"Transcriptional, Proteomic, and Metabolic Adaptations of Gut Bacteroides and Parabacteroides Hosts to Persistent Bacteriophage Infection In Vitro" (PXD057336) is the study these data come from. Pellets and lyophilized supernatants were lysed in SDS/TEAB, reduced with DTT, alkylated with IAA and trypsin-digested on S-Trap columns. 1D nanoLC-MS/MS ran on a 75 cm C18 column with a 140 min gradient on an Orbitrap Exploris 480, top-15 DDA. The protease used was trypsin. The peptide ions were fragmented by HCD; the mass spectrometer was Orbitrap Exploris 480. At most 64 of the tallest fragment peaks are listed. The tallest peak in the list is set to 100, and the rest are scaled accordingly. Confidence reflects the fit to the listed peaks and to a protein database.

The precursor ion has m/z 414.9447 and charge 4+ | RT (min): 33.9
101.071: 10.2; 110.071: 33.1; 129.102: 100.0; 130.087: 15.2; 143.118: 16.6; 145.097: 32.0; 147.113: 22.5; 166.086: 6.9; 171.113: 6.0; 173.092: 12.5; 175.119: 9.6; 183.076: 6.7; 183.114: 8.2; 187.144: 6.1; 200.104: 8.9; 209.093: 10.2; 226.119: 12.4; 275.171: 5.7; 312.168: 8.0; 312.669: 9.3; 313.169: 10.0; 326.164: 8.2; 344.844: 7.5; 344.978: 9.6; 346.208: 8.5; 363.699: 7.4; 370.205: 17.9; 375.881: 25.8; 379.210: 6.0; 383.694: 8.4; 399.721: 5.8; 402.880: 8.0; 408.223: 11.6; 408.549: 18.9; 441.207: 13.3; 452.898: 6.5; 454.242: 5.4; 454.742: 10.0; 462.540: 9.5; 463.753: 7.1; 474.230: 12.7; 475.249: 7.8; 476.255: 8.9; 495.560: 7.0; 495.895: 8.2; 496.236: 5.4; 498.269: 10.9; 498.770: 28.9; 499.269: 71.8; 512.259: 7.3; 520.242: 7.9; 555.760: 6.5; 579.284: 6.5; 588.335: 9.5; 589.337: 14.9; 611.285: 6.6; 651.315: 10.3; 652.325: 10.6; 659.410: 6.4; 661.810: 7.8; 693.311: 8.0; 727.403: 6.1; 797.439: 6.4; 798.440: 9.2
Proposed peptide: TAVM[Oxidation]QAHSAGM[Oxidation]HLDR (confidence 0.90)
Modifications: oxidation on M4 and oxidation on M11; Calculated mass: 1655.7508 Da; Mass error: -0.7 ppm; Explained intensity: 17%; Bonds covered: 5 of 14
Peak assignments: 175.119 y(1), 520.242 y(9)^2, 555.760 y(10)^2, 693.311 y(12)^2, 462.540 y(12)^3, 495.560 y(13)^3, 173.092 b(2), 145.097 a(2), 101.071 imm Q, 110.071 imm H, 495.895 y(13)^3 M+1
Looks chimeric with: DKAQAHIEAGAK, 3+, precursor 413.55. Ions: 147.113 y(1), 275.171 y(3), 346.208 y(4), 475.249 y(5), 588.335 y(6)